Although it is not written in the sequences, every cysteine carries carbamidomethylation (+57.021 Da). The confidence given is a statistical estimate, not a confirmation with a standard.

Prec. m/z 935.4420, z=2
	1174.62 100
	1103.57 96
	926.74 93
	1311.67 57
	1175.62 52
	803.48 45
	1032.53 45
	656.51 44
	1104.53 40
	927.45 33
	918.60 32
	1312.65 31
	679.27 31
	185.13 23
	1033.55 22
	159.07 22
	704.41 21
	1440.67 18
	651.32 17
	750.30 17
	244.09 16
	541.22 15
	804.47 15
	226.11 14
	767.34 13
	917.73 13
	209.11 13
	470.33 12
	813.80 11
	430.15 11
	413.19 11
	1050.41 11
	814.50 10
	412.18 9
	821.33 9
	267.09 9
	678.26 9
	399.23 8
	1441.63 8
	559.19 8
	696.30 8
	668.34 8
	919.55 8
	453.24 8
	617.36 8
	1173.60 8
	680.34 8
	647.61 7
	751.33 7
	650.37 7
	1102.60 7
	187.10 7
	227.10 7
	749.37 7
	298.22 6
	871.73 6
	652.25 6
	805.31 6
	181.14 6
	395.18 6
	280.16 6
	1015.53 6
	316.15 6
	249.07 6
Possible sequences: {"QDWEHAANDVSFATIR[Label:13C(6)15N(4)]": 0.99}
Modifications: a heavy SILAC label on R16
Monoisotopic mass: 1868.8681 Da
Precursor error: +0.7 ppm
Share of listed intensity explained: 85%
Bond coverage: 14 of 15
Taxon: Homo sapiens
Peak assignments:
159.07  imm. W
185.13  y1
226.11  b2-H2O
244.09  b2
280.16  y2-H2O
298.22  y2
399.23  y3
412.18  b3-H2O
413.19  b3-NH3
430.15  b3
453.24  y4-NH3
470.33  y4
541.22  b4-H2O
559.19  b4
617.36  y5
656.51  y12^2
668.34  a5
678.26  b5-H2O
679.27  b5-NH3
680.34  b5-NH3 M+1
696.30  b5
704.41  y6
749.37  b6-H2O
750.30  b6-NH3
751.33  b6-NH3 M+1
767.34  b6
803.48  y7
804.47  y7 M+1
813.80  y14^2
821.33  b7-NH3
918.60  y8
919.55  y8 M+1
926.74  precursor-H2O^2
1015.53  y9-NH3
1032.53  y9
1033.55  y9 M+1
1050.41  b9-NH3
1103.57  y10
1104.53  y10 M+1
1174.62  y11
1175.62  y11 M+1
1311.67  y12
1312.65  y12 M+1
1440.67  y13
1441.63  y13 M+1

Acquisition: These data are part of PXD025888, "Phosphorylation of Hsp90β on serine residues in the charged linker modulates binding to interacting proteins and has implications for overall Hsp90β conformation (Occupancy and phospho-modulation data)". Biological source: Homo sapiens. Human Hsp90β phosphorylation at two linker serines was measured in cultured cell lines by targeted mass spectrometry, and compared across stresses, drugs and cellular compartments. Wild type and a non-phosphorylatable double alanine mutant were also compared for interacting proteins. Instrument of acquisition: Orbitrap Fusion. Fragment masses are of low resolution, good to about 0.5 m/z.